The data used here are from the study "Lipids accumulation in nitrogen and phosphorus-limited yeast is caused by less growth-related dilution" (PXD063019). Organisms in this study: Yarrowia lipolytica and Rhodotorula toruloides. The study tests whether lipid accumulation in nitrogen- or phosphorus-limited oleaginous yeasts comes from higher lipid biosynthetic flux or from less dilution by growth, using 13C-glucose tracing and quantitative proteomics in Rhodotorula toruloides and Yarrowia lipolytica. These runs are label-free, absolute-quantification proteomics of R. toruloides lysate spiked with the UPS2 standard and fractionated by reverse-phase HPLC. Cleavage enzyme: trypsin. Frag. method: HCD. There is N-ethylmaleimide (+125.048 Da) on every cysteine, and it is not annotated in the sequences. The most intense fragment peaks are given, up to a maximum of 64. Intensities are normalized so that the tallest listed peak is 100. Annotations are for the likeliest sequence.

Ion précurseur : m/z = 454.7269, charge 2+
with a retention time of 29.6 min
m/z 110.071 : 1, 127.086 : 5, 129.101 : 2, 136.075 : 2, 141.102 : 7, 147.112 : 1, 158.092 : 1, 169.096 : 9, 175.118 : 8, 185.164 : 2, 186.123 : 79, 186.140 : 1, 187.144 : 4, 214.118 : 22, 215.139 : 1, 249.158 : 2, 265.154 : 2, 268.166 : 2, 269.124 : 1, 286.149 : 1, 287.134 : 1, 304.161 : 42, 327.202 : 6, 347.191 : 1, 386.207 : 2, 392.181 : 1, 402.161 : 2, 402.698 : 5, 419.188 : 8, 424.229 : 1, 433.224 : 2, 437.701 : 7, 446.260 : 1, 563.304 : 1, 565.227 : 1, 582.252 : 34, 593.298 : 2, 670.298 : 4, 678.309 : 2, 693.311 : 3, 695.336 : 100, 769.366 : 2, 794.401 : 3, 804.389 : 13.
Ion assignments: y5 at 695.336 | a2 at 186.123 | y2 at 304.161 | y4 at 582.252 | b2 at 214.118 | y3 at 419.188 | y1 at 175.118 | b3 at 327.202 | y6 at 794.401 | imm Y at 136.075 | y5-NH3 at 678.309 | y3-NH3 at 402.161 | int. LYD at 392.181 | y1-NH3 at 158.092 | y2-NH3 at 287.134 | y4-NH3 at 565.227 | y2-H2O at 286.149
Best hit: NVLYDER - 0.99
Modified residues: none
Molecular formula: C39H61N11O14
Monoisotopic mass: 907.4399 Da
Error: -0.8 ppm
Matched intensity: 79%
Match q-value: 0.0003
Residues the ladder does not order: none